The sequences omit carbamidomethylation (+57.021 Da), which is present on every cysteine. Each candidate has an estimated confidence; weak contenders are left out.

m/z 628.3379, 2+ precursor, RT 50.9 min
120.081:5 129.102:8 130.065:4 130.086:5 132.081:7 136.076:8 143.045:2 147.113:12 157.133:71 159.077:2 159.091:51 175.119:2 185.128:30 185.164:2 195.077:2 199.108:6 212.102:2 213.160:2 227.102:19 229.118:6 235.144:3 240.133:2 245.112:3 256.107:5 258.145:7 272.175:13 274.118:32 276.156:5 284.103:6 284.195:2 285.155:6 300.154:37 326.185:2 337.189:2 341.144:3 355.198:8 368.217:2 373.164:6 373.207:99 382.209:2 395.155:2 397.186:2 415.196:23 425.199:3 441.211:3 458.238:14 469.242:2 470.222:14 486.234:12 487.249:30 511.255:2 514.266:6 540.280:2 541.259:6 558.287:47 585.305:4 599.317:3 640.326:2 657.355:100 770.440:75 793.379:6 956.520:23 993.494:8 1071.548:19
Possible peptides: {"ALDWIVANPEK": "confident, 99%"}
Mods: none; Formula: C58H90N14O17; Precursor mass error: +0.3 ppm; Share of listed intensity explained: 85%; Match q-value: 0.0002; Species: Apis mellifera
Fragment assignments: y1-H2O+ = 129.102; y1-NH3+ = 130.086; y1+ = 147.113; a2+ = 157.133; Imm-W = 159.091; b2+ = 185.128; int(IV-CO) = 185.164; int(PE-CO) = 199.108; int(NP) = 212.102; int(IV) = 213.160; int(PE) = 227.102; int(LD) = 229.118; y2-H2O+ = 258.145; y2+ = 276.156; int(IVA) = 284.195; int(VAN) = 285.155; b3+ = 300.154; int(NPE) = 341.144; y3-H2O+ = 355.198; y3+ = 373.207; int(VANP) = 382.209; int(LDW) = 415.196; a4+ = 458.238; y4-H2O+ = 469.242; y4-NH3+ = 470.222; b4+ = 486.234; y4+ = 487.249; int(DWIV) = 514.266; y5-H2O+ = 540.280; y5-NH3+ = 541.259; y5+ = 558.287; b5+ = 599.317; y6-NH3+ = 640.326; y6+ = 657.355; y7+ = 770.440; y8+ = 956.520; y9+ = 1071.548

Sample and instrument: Source species: Apis mellifera. The enzyme used for digestion was trypsin. Instrument of acquisition: Q Exactive.